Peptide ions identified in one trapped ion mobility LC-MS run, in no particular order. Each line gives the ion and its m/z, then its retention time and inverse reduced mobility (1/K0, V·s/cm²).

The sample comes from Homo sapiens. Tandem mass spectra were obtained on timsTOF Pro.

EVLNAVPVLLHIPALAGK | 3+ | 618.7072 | 92.4 min | 0.935
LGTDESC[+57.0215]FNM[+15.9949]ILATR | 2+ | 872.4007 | 65.0 min | 1.092
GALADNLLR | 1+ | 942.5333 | 48.2 min | 1.132
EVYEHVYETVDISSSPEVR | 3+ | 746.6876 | 56.9 min | 1.001
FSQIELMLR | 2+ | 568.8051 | 67.4 min | 0.891
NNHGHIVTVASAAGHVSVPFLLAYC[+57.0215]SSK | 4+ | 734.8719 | 67.6 min | 1.007
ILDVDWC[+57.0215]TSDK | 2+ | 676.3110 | 34.1 min | 0.943
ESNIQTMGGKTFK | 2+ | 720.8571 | 30.1 min | 0.997
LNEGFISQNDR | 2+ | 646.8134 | 38.8 min | 0.943
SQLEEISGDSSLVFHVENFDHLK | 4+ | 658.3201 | 76.8 min | 0.917
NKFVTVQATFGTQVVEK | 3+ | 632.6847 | 68.2 min | 0.923
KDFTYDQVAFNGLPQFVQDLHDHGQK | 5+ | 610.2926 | 76.4 min | 0.859
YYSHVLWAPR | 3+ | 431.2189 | 44.8 min | 0.764
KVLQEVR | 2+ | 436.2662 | 13.0 min | 0.810
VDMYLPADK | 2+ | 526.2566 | 45.3 min | 0.874
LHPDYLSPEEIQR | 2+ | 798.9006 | 46.5 min | 1.027
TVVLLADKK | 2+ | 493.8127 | 28.0 min | 0.853
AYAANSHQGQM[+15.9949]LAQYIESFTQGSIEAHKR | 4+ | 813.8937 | 70.2 min | 1.014
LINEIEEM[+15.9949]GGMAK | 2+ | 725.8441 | 46.0 min | 0.991
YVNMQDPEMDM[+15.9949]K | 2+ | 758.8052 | 38.8 min | 1.004
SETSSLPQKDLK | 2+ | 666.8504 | 61.0 min | 0.958
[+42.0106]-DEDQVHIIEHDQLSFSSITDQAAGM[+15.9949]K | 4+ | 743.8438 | 65.4 min | 0.977
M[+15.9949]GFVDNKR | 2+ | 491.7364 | 8.7 min | 0.827
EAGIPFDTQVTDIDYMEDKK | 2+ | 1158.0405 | 71.8 min | 1.235
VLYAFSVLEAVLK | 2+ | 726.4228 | 107.4 min | 1.066
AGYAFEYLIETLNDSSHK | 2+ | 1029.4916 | 90.3 min | 1.268
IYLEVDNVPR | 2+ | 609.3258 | 54.7 min | 0.967
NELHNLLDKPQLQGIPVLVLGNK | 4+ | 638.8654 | 82.6 min | 0.899
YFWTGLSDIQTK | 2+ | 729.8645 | 72.9 min | 1.004
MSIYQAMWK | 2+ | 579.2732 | 63.4 min | 0.878
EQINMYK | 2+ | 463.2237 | 27.2 min | 0.804
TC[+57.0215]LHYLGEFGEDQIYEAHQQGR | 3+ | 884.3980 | 56.8 min | 1.080
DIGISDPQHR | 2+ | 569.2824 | 27.9 min | 0.900
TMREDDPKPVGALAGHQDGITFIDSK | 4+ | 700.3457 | 52.1 min | 0.971
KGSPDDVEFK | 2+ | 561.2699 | 22.9 min | 0.886
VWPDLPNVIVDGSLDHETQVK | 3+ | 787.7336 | 82.6 min | 0.917
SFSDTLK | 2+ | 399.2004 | 29.5 min | 0.764
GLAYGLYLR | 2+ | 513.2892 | 60.5 min | 0.894
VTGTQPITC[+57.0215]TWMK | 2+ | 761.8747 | 52.3 min | 1.013